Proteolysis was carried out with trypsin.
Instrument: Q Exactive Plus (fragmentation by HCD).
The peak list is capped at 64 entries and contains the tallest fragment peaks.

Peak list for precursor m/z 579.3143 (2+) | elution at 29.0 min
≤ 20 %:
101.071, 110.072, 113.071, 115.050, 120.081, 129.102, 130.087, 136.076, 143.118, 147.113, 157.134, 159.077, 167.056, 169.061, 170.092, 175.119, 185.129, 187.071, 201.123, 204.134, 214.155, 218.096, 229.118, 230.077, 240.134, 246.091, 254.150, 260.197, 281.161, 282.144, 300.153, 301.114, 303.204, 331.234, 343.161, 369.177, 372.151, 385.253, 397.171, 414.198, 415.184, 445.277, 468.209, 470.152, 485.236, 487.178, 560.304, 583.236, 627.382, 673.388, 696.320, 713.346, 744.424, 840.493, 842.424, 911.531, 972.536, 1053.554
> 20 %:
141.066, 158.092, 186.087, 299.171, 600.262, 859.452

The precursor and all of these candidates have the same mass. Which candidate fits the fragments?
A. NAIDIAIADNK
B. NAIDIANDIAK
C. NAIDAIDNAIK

Best fit: C
Match counts for b and y ions: 8 for A, 9 for B and 14 for C.

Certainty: 0.99
Fragment assignments:
- 147.113: y1
- 260.197: y2
- 331.234: y3
- 445.277: y4
- 560.304: y5
- 673.388: y6
- 744.424: y7
- 859.452: y8
- 972.536: y9
- 186.087: b2
- 299.171: b3
- 414.198: b4
- 485.236: b5
- 713.346: b7
- 129.102: y1-H2O
- 130.087: y1-NH3
- 842.424: y8-NH3
- 169.061: b2-NH3
- 281.161: b3-H2O
- 282.144: b3-NH3
- 397.171: b4-NH3
- 468.209: b5-NH3
- 696.320: b7-NH3
- 158.092: a2
- 157.134: internal-AI-CO
- 159.077: internal-DA-CO
- 185.129: internal-AI
- 187.071: internal-DA
- 201.123: internal-ID-CO
- 229.118: internal-ID
- 230.077: internal-DN
- 300.153: internal-AID
- 301.114: internal-DNA
- 343.161: internal-IDN
- 415.184: internal-DAID